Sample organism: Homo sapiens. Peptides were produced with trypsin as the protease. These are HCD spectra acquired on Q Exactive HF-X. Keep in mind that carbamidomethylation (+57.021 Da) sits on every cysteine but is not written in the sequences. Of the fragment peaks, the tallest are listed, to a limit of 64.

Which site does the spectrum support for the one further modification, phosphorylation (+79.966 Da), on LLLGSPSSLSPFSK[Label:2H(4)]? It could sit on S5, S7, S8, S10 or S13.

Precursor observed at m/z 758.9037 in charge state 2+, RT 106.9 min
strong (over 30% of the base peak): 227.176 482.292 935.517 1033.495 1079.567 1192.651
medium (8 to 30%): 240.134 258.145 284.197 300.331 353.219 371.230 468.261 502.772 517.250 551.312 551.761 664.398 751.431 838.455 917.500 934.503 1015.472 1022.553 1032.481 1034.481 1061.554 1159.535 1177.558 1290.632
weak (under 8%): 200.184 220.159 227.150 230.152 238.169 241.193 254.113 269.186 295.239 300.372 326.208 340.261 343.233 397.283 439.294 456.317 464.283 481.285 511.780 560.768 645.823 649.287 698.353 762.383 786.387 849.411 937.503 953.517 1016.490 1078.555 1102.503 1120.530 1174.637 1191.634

The signal assigned to y5 at 649.287 and y6 at 762.383 is compatible with S10 and not with S8. The ions y5 at 649.287, y6 at 762.383 and y7 at 849.411 fit S10 and not S7. For y2 at 238.169 and y4 at 482.292, S10 gives a match and placement on S13 gives none. Result: site S10, LLLGSPSSLS[Phospho]PFSK[Label:2H(4)].

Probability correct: 0.99
Annotated peaks: 238.169 (y2), 482.292 (y4), 649.287 (y5), 762.383 (y6), 849.411 (y7), 1033.495 (y9), 517.250 (y9 2+), 1120.530 (y10), 560.768 (y10 2+), 1177.558 (y11), 1290.632 (y12), 645.823 (y12 2+), 227.176 (b2), 340.261 (b3), 397.283 (b4), 220.159 (y2-H2O), 464.283 (y4-H2O), 551.312 (y5-H3PO4), 664.398 (y6-H3PO4), 751.431 (y7-H3PO4), 838.455 (y8-H3PO4), 935.517 (y9-H3PO4), 1015.472 (y9-H2O), 468.261 (y9-H3PO4 2+), 1022.553 (y10-H3PO4), 1102.503 (y10-H2O), 511.780 (y10-H3PO4 2+), 551.761 (y10-H2O 2+), 1079.567 (y11-H3PO4), 1159.535 (y11-H2O), 1192.651 (y12-H3PO4), 240.134 (int(LGS-H2O)), 258.145 (int(LGS)), 284.197 (int(LLG)), 371.230 (int(LLGS))